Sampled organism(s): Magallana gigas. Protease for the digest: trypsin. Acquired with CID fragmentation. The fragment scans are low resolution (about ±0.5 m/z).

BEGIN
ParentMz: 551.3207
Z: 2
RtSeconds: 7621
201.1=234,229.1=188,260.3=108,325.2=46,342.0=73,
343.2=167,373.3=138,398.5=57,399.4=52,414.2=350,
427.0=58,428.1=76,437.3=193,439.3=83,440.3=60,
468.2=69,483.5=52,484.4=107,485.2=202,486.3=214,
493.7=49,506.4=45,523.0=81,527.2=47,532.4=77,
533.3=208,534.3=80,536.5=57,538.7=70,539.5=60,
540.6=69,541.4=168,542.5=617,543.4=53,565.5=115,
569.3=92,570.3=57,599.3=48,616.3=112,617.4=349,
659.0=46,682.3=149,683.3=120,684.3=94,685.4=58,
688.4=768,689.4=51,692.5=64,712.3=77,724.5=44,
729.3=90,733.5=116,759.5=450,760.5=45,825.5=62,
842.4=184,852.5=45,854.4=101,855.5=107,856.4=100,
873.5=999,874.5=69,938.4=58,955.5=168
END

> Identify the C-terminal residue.
It is lysine (K).

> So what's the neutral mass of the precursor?
The expression (m/z − 1.00728) × 2 evaluates to 1100.627 Da.

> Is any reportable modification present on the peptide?
Negative.

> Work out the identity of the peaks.
260.3 y2 | 373.3 y3 | 486.3 y4 | 617.4 y5 | 688.4 y6 | 759.5 y7 | 873.5 y8 | 437.3 y8(2+) | 229.1 b2 | 343.2 b3 | 414.2 b4 | 485.2 b5 | 616.3 b6 | 729.3 b7 | 842.4 b8 | 955.5 b9 | 855.5 y8-H2O | 325.2 b3-H2O | 468.2 b5-NH3 | 599.3 b6-NH3 | 712.3 b7-NH3 | 825.5 b8-NH3 | 938.4 b9-NH3 | 201.1 a2 | 542.5 parent-H2O(2+) | 689.4 y6 iso1 | 760.5 y7 iso1 | 874.5 y8 iso1

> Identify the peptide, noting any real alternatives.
{"DLNAAMLLLK": 0.99}

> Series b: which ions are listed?
b2, b3, b4, b5, b6, b7, b8 and b9.